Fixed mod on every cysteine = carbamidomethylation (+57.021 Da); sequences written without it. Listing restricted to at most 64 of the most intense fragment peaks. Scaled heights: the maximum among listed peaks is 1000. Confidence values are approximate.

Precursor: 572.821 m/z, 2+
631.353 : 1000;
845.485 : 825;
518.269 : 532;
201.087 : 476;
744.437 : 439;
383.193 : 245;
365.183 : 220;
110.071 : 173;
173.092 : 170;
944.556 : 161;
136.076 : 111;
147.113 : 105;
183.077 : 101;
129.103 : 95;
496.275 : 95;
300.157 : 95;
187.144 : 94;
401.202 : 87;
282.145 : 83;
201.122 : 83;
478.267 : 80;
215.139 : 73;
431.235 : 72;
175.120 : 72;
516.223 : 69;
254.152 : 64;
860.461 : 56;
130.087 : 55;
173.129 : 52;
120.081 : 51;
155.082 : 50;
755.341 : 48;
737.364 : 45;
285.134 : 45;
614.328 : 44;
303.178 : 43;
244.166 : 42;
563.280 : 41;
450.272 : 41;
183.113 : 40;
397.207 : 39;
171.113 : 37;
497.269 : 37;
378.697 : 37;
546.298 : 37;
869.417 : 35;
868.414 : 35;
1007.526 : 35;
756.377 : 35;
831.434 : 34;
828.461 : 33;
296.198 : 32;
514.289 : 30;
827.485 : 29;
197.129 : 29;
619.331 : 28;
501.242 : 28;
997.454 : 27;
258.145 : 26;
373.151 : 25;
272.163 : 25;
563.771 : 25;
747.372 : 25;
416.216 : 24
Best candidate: EAVTILSQQR
Est. probability: 99%
Elemental formula: C48H85N15O17
Explained intensity: 72%
Cleavages seen: 8 of 9
Neutral mass: 1143.627 Da
Marked peaks:
| m/z | ion |
|---|---|
| 171.113 | AV internal |
| 173.092 | a2 |
| 173.129 | VT-CO internal |
| 175.120 | y1 |
| 183.077 | b2-H2O |
| 183.113 | VT-H2O internal |
| 187.144 | TI-CO internal |
| 197.129 | TI-H2O internal |
| 201.087 | b2 |
| 201.122 | VT internal |
| 215.139 | TI internal |
| 272.163 | a3 |
| 282.145 | b3-H2O |
| 300.157 | b3 |
| 303.178 | y2 |
| 383.193 | b4-H2O |
| 401.202 | b4 |
| 431.235 | y3 |
| 496.275 | b5-H2O |
| 501.242 | y4-NH3 |
| 514.289 | b5 |
| 518.269 | y4 |
| 614.328 | y5-NH3 |
| 631.353 | y5 |
| 744.437 | y6 |
| 828.461 | y7-NH3 |
| 845.485 | y7 |
| 944.556 | y8 |

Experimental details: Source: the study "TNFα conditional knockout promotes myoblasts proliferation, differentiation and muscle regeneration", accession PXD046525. The origin of the sample is Mus musculus. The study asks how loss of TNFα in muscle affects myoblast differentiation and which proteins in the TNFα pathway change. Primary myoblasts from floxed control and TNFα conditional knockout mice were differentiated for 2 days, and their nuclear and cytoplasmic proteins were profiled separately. Sample conditions: material: primary myoblasts; genotype: floxed control (Tnf flox); time: 2 days differentiation; extract: cytoplasmic protein fraction. Proteins were subjected to digestion with trypsin. These are HCD spectra acquired on Orbitrap Exploris 480.